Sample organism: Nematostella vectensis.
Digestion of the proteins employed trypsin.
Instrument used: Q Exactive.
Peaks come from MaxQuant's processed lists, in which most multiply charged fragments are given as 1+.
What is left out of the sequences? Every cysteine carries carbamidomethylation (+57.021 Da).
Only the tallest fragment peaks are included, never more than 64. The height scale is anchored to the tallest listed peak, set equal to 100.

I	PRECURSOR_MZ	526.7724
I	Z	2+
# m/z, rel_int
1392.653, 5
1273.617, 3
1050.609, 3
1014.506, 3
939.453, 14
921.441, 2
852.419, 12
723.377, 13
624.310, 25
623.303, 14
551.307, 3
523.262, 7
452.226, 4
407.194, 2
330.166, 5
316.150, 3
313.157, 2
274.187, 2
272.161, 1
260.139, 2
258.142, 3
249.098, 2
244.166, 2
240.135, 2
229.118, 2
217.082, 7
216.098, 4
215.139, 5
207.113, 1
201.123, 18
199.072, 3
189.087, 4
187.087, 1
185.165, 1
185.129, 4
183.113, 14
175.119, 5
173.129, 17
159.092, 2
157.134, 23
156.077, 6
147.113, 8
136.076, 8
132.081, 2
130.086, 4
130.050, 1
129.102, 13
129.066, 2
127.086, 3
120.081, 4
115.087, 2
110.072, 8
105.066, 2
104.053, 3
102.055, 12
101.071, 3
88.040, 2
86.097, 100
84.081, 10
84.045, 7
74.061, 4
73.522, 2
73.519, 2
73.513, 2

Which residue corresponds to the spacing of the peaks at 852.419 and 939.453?
The peaks are 87.034 apart, matching serine (S) with residue mass 87.032.

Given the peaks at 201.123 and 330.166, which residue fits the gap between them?
Difference 129.043, in line with glutamate (E) (residue mass 129.043).

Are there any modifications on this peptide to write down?
No, there is none to report.

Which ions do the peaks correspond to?
74.061 imm(T), 84.045 imm(E-18), 86.097 imm(L/I), 102.055 imm(E), 136.076 imm(Y), 173.129 a2, 175.119 y1, 183.113 b2-18, 189.087 internal SE-28, 199.072 internal SE-18, 201.123 b2, 217.082 internal SE, 229.118 internal EV, 272.161 internal VTA, 316.150 internal SEV, 330.166 b3, 452.226 y3, 523.262 y4, 624.310 y5, 723.377 y6, 852.419 y7, 921.441 y8-18, 939.453 y8

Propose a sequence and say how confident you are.
ISEVTANYR - 0.99

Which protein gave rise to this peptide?
Transcriptional activator protein Pur-alpha (NEMVEDRAFT_v1g52380, A7S9M7), residues 182 to 190.

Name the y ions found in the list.
y1, y3, y4, y5, y6, y7 and y8.

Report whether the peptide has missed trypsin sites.
There are none.